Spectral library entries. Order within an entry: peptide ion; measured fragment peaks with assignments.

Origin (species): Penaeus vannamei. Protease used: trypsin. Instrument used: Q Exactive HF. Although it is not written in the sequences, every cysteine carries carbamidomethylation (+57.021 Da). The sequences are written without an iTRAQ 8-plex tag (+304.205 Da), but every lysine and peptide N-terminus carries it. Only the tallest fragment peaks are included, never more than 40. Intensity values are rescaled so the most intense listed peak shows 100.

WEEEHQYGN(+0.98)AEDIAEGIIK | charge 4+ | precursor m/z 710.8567
[
102.055: 16 [Imm-E]
110.071: 26 [Imm-H]
136.075: 25 [Imm-Y]
141.093: 16
143.098: 12
145.099: 24
147.110: 21
163.110: 12
175.119: 16
201.086: 11
201.121: 12
201.182: 26
203.184: 20
205.191: 13
219.192: 36
221.194: 24
223.200: 14
253.079: 30
305.207: 23
323.217: 21
375.261: 70
393.272: 92
395.271: 9
451.313: 100 [y1]
458.730: 10
535.337: 22
536.329: 21
564.398: 64 [y2]
572.271: 15 [b6^2+]
653.793: 12 [b7^2+]
682.305: 14 [b8^2+]
734.503: 18 [y4]
739.823: 17 [b9^2+]
740.326: 17 [b9^2+ isotope]
775.346: 18 [b10^2+]
839.871: 12 [b11^2+]
897.379: 71 [b12^2+]
954.414: 10
1015.471: 9 [b5]
1058.463: 10
]
Est. probability: 98%

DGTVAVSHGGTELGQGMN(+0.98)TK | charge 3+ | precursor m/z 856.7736
[
110.071: 27 [Imm-H]
139.086: 10
141.093: 17
147.110: 22
149.116: 9
159.104: 10
175.118: 8
201.182: 15
203.183: 36
205.189: 8
219.142: 18
219.191: 14
221.194: 31
223.200: 9
305.206: 10
376.242: 9
420.236: 19 [b1]
451.310: 26 [y1]
552.359: 29 [y2]
564.798: 9 [b9^2+]
578.300: 10 [b3]
593.307: 10 [b10^2+]
616.340: 10
634.826: 8 [b11-H2O^2+]
635.333: 9 [b11-H2O^2+ isotope]
643.834: 9 [b11^2+]
651.429: 40
652.429: 100
667.386: 14 [y3]
677.368: 14 [b4]
694.360: 8
699.845: 7
708.358: 15 [b12^2+]
748.413: 26 [b5]
749.406: 9
839.451: 14
847.476: 12 [b6]
916.488: 11 [b7-H2O]
1040.534: 7 [y7]
1411.736: 7
]
Est. probability: 98%